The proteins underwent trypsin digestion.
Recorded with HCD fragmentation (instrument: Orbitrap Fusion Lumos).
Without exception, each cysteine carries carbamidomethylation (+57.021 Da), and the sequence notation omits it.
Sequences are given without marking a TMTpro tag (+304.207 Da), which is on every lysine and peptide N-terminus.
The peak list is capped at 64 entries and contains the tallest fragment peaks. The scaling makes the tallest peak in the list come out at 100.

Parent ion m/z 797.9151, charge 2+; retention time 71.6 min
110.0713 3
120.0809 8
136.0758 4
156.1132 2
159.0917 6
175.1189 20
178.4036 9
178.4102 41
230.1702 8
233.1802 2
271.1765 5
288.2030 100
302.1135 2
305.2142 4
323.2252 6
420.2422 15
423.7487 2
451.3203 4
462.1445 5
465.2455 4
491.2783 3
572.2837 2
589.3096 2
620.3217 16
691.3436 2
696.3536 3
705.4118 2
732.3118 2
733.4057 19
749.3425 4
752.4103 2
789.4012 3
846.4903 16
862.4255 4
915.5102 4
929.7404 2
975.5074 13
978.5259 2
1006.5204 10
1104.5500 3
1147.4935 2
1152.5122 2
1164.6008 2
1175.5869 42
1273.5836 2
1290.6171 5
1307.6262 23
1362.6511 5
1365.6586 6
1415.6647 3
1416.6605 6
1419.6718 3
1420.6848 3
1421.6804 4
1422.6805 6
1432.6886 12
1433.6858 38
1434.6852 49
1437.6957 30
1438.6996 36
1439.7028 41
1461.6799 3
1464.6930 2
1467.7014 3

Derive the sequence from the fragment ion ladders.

Precursor: m/z 797.9151; charge: 2+; neutral mass: 1593.816 Da.

Take water plus a proton (19.018) as the start and read the y series from the C-terminus:
y1 175.1189: +156.1011 = R
y2 288.2030: +113.0841 = L/I
y4 589.3096: +301.1066 = tentatively D + W, order unknown
y5 749.3425: +160.0329 = C(+57.02)
y6 862.4255: +113.0830 = L/I
y7 975.5074: +113.0819 = L/I
y8 1104.5500: +129.0426 = E
y9 1175.5869: +71.0369 = A
Beyond the last y ion, up to the whole peptide (MH+): 419.24 = D with the terminal +304.21

b series, read from the N-terminus, beginning at a proton (1.007):
b1 420.2422: +419.2349 = D with the terminal +304.21
b2 491.2783: +71.0361 = A
b3 620.3217: +129.0434 = E
b4 733.4057: +113.0840 = L/I
b5 846.4903: +113.0846 = L/I
b6 1006.5204: +160.0301 = C(+57.02)
b8 1307.6262: +301.1058 = tentatively D + W, order unknown
From the final b ion to the full peptide (MH+, water subtracted): 269.19 = tentatively L/I + R, order unknown

Putting the steps together: DAELLC[gap 301.1058]LR. This is not a full sequence. I and L are not distinguished.

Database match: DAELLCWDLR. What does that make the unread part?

301.1058 = WD (calculated 301.106)
The peptide's calculated mass is 1593.815 Da.

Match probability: 99%
Assigned peaks: 159.0917 immonium W, 175.1189 y1, 271.1765 y2-NH3, 288.2030 y2, 302.1135 int. WD, 305.2142 tag ion, 420.2422 b1, 462.1445 int. CWD, 491.2783 b2, 572.2837 y4-NH3, 589.3096 y4, 620.3217 b3, 705.4118 a4, 732.3118 y5-NH3, 733.4057 b4, 749.3425 y5, 789.4012 precursor-NH3++, 846.4903 b5, 862.4255 y6, 975.5074 y7, 978.5259 a6, 1006.5204 b6, 1104.5500 y8, 1175.5869 y9, 1307.6262 b8